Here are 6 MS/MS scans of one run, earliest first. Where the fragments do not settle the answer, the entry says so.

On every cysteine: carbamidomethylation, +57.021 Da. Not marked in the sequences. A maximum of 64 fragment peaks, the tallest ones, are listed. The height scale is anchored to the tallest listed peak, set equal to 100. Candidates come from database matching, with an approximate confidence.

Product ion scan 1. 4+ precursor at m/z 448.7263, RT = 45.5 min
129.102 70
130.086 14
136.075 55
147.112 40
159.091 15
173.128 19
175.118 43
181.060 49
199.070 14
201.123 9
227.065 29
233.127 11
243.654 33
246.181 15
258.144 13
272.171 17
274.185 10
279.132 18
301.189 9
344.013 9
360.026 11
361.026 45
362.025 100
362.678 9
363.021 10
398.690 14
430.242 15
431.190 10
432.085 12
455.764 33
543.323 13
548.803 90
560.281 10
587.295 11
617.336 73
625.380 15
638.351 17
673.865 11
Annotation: y1 +R 175.118; y2 +P 272.171; y5 +PQK 625.380; y7^2 +ER 455.764; y8^2 +W 548.803; y9^2 +H 617.336; b2-18 227.065; immonium W 159.091
Assignment: EDNSIHWERPQKPR (0.98)
Formula: C77H118N26O24

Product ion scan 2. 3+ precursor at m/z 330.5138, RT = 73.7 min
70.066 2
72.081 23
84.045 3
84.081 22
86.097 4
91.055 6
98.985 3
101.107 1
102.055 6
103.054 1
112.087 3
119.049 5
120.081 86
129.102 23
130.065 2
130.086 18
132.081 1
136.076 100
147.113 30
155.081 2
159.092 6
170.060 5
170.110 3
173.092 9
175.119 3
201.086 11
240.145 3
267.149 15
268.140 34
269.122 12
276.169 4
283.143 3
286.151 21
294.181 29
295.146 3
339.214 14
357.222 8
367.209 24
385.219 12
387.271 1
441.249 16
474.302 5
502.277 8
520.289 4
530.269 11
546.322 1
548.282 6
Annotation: y1 +K 147.113; y2 +F 294.181; y3 +F 441.249; b2 +ER 286.151; b3 +V 385.219; b4 +Y 548.282; y1-18 129.102; y1-17 130.086; y2-18 276.169; b2-18 268.140; b2-17 269.122; b3-18 367.209; b4-18 530.269; a1 102.055; a3 357.222; a4 520.289; internal-FF-28 267.149; internal-FF 295.146; immonium V 72.081; immonium E-18 84.045; immonium K-17 84.081; immonium K 101.107; immonium R-17 112.087; immonium F 120.081; immonium Y 136.076
Assignment: ERVYFFK with an M+1 precursor (0.85)
Formula: C49H69N11O11

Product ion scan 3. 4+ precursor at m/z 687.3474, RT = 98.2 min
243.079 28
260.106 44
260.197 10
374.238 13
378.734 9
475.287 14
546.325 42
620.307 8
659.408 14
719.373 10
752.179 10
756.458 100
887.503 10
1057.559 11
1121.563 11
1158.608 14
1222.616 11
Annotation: y2 +LK 260.197; y3 +N 374.238; y4 +T 475.287; y5 +A 546.325; y6 +L 659.408; y7 +P 756.458; y7^2 378.734; y8 +M 887.503; y10 +SM[Oxidation] 1121.563; y11 +T 1222.616; b2 +MQ 260.106; b2-17 243.079
Assignment: MQTTIKENVDNLHTSM[Oxidation]MPLATNLK (0.80); else MQTTIKENVDNLHTSMM[Oxidation]PLATNLK (0.10)

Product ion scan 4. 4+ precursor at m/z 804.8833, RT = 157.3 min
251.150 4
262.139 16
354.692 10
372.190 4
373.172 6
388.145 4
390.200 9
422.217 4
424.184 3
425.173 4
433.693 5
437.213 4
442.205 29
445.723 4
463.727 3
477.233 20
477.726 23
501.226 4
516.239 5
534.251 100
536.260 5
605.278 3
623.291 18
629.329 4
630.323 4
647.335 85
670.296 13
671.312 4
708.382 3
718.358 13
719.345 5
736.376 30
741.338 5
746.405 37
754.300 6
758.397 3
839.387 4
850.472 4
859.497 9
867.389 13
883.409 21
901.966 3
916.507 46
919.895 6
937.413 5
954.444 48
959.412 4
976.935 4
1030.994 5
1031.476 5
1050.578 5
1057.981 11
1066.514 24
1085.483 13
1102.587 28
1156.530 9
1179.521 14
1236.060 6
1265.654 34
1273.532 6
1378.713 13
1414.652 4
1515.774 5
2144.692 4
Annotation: y2 +DK 262.139; y3 +Q 390.200; y4 +S 477.233; y5 +G 534.251; y6 +L 647.335; y7 +V 746.405; y8 +L 859.497; y9 +G 916.507; y10 +W 1102.587; y11 +Y 1265.654; y12 +L 1378.713; y13 +H 1515.774; y13^2 758.397; y16^2 +TGE 901.966; y18^2 +EE 1030.994; y19^2 +A 1066.514; b4 422.217; b5 +N 536.260; b6 +S 623.291; b7 +L 736.376; b8 +M[Oxidation] 883.409; b8^2 442.205; b9 +A 954.444; b9^2 477.726; b10 +M 1085.483; b11 +A 1156.530; b17^2 919.895; b19^2 +LY 1057.981; b21^2 +WG 1179.521; b22^2 +L 1236.060; y3-18 372.190; y3-17 373.172; y5-18 516.239; y6-18 629.329; b6-18 605.278; b7-18 718.358; b7-17 719.345; b8-17^2 433.693; b9-17 937.413; a7 708.382; internal-HL 251.150; internal-GSQD 388.145; internal-GEHL 437.213
Assignment: NVAHNSLM[Oxidation]AMAEETGEHLYWGLVLGSQDK (0.99)
Formula: C139H214N38O46S2

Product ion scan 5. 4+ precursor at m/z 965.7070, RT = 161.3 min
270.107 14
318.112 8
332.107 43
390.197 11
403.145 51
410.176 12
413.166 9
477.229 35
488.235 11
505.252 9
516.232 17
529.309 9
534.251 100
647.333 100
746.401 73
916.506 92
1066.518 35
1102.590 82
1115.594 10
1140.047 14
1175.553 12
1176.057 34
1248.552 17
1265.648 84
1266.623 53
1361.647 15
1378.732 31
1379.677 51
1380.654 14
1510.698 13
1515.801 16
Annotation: y3 +QDK 390.197; y4 +S 477.229; y5 +G 534.251; y6 +L 647.333; y7 +V 746.401; y9 +GL 916.506; y10 +W 1102.590; y11 +Y 1265.648; y12 +L 1378.732; y13 +H 1515.801; y19^2 1066.518; y20^2 +M[Oxidation] 1140.047; y21^2 +A 1175.553; b4 403.145; b5 +L 516.232; b14 1510.698; b3-18 270.107; b12-18 1248.552; b13-18 1361.647; a5 488.235; internal-SED 332.107; internal-AHNS 410.176
Assignment: ASEDLQNVAHNSLMAM[Oxidation]AEETGEHLYWGLVLGSQDK (0.90)
Formula: C165H255N45O58S2

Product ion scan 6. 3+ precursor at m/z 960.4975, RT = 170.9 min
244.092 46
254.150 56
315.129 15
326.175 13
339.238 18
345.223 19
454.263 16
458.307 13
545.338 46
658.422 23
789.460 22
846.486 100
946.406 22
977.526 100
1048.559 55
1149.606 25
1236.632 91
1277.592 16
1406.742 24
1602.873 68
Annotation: y3 +GLR 345.223; y4 +L 458.307; y5 +S 545.338; y6 +I 658.422; y7 +M 789.460; y8 +G 846.486; y9 +M 977.526; y10 +A 1048.559; y11 +T 1149.606; y12 +S 1236.632; y14 +GI 1406.742; y16 +PV 1602.873; b2 +DQ 244.092; b3 +A 315.129; b9 946.406; b12 +FIA 1277.592; internal-PVG 254.150; internal-PVGIS 454.263
Assignment: DQATTSDNLFIAPVGISTAMGMISLGLR (0.99)
Formula: C124H207N33O41S2

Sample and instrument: The digestion used trypsin. Run on Q Exactive Plus.